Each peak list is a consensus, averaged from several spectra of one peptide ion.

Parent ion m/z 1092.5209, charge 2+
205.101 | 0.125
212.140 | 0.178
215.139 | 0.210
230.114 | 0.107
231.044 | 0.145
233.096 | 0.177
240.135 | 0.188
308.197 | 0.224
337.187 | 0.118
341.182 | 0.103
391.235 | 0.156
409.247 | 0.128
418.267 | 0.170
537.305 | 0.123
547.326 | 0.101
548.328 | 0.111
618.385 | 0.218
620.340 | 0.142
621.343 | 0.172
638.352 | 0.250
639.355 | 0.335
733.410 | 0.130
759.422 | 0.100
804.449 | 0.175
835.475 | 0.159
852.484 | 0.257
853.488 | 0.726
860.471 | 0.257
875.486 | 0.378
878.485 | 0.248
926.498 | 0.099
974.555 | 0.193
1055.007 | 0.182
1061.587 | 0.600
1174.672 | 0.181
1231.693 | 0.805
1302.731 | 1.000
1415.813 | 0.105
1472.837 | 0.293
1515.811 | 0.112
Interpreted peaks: 418.267 is y4 | 618.385 is y6 +SL | 733.410 is y7 +D | 804.449 is y8 +A | 875.486 is y9 +A | 974.555 is y10 +V | 1061.587 is y11 +S | 1174.672 is y12 +L | 1231.693 is y13 +G | 1302.731 is y14 +A | 1415.813 is y15 +I | 1472.837 is y16 +G | 233.096 is b2 +TM | 205.101 is a2
Peptide matches:
1. TMAC(gsh)GIAGLSVAADSLSAIK, probability 0.99
Formula: C89H154N24O33S3
Theoretical neutral mass: 2183.0272 Da
Matched intensity: 48%
Cleavages seen: 13 of 19
Taxon: Escherichia coli
Residues whose order the peaks leave open: T1-M2, A3-C4, S15-L16, S17-K20

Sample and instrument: Material from Escherichia coli was analysed. Fragmentation type: HCD.